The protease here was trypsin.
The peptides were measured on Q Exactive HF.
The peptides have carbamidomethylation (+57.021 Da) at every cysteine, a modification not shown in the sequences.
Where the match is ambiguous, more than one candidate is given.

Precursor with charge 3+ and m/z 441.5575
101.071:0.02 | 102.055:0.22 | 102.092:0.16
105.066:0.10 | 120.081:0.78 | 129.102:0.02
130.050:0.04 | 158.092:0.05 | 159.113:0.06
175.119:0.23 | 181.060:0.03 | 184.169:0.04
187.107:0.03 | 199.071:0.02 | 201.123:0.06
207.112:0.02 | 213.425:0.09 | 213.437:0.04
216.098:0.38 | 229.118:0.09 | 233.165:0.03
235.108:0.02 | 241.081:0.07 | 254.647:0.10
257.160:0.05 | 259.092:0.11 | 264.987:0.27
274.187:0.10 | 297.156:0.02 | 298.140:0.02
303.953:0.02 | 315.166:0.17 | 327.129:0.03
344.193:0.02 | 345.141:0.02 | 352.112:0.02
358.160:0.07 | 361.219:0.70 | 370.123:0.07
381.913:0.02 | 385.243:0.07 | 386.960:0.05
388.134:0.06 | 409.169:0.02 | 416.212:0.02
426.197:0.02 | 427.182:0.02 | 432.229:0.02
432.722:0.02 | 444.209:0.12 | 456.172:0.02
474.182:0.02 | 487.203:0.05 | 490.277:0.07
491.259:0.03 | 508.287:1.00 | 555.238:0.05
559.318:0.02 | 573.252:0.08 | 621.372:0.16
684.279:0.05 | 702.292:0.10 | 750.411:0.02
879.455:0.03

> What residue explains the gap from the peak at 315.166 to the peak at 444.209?
Observed difference: 129.043. Matching residue: glutamate (E). Residue mass: 129.043.

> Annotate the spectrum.
175.12 y1; 274.19 y2; 361.22 y3; 508.29 y4; 254.65 y4^2+; 621.37 y5; 750.41 y6; 879.46 y7; 216.10 b2; 315.17 b3; 444.21 b4; 573.25 b5; 702.29 b6; 158.09 y1-NH3; 257.16 y2-NH3; 344.19 y3-NH3; 490.28 y4-H2O; 491.26 y4-NH3; 199.07 b2-NH3; 297.16 b3-H2O; 298.14 b3-NH3; 426.20 b4-H2O; 427.18 b4-NH3; 555.24 b5-H2O; 684.28 b6-H2O; 416.21 a4; 159.11 int. SV-CO; 187.11 int. SV; 201.12 int. VE-CO; 207.11 int. FS-CO; 229.12 int. VE; 235.11 int. FS; 241.08 int. EE-H2O; 259.09 int. EE; 358.16 int. VEE; 370.12 int. EEE-H2O; 388.13 int. EEE; 487.20 int. VEEE; 101.07 imm(Q); 102.06 imm(E); 120.08 imm(F)

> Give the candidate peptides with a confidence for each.
1. SQVEEELFSVR - 99%

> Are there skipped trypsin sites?
No site was missed.